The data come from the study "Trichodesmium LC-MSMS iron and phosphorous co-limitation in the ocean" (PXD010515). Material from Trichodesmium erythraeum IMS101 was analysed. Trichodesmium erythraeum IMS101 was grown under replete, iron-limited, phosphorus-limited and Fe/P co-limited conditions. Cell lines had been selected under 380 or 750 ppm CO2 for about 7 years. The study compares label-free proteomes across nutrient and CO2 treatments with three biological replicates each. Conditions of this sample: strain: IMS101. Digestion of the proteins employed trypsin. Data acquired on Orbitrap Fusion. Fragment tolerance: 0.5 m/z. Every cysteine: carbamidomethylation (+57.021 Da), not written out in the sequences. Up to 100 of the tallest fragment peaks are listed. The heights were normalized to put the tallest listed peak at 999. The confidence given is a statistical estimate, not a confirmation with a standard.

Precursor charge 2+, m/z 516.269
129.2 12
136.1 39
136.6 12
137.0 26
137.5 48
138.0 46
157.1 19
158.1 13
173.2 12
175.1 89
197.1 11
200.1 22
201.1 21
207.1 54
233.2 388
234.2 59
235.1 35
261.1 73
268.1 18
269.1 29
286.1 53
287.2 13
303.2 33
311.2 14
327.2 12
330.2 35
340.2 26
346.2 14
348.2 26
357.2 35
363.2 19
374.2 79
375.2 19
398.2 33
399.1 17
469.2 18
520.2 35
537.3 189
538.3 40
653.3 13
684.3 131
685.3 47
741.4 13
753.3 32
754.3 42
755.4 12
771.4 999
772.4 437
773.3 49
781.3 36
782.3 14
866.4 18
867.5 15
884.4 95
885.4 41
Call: FLSFYAQR (confidence 99%)
Calculated mass: 1030.5236 Da
Bond coverage: 7 of 7
Protein: Alanine--tRNA ligase (alaS, Q10VG8)
Position in protein: 15-22
Organism: Trichodesmium erythraeum
Order not shown by the fragments: none
Matched peaks: 136.1 Imm-Y; 175.1 y(1); 233.2 a(2); 261.1 b(2); 269.1 y(4)^2+; 286.1 y(2)-17; 303.2 y(2); 330.2 b(3)-18; 348.2 b(3); 357.2 y(3)-17; 374.2 y(3); 375.2 y(3) iso1; 520.2 y(4)-17; 537.3 y(4); 538.3 y(4) iso1; 684.3 y(5); 685.3 y(5) iso1; 753.3 y(6)-18; 754.3 y(6)-17; 755.4 y(6)-17 iso1; 771.4 y(6); 772.4 y(6) iso1; 884.4 y(7); 885.4 y(7) iso1